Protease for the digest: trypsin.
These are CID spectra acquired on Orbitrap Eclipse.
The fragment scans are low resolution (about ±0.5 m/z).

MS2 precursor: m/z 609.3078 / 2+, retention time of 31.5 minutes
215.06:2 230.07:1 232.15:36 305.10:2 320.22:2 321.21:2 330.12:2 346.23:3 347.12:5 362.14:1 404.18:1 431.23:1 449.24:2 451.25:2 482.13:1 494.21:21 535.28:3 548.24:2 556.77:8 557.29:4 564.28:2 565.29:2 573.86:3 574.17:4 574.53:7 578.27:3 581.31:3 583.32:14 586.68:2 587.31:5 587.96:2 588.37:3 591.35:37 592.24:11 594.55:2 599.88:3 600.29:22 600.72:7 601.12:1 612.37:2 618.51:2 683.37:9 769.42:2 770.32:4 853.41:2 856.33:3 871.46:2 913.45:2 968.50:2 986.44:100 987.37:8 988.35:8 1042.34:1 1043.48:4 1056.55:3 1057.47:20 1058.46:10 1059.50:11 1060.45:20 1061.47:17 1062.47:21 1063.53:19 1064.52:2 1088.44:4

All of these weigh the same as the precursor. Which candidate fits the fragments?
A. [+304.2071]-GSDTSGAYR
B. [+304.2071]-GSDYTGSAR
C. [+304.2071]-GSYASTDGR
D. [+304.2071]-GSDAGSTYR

Choose C, [+304.2071]-GSYASTDGR.

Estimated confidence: near certain
Peak annotations: 986.44 b7+ | 232.15 y2+ | 600.29 p-H2O++ | 683.37 b4+ | 987.37 b7+ 13C | 347.12 y3+ | 770.32 b5+ | 1043.48 b8+ | 535.28 y5+ | 856.33 y8+ | 330.12 y3-NH3+ | 871.46 b6+ | 215.06 y2-NH3+